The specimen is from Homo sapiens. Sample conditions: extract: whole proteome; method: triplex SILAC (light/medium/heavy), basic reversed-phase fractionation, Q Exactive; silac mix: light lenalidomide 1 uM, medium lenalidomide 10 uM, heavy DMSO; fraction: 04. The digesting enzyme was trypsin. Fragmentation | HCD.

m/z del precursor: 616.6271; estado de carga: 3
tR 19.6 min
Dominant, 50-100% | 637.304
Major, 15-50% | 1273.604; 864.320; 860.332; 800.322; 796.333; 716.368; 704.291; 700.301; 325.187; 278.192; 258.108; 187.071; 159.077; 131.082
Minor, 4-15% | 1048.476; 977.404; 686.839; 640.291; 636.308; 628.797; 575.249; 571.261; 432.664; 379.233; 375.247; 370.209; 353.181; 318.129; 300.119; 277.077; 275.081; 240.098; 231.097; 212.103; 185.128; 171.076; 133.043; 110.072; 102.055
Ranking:
1. SASTEVPGASEDAEKNQK | toss-up, 60%
Fragment assignments: immonium E (102.055), a2 (131.082), b2 (159.077), internal STE-H2O (300.119), internal STE (318.129), internal VPGA (325.187), y12-NH3²⁺ (628.797), y12²⁺ (637.304), y13²⁺ (686.839), y12 (1273.604)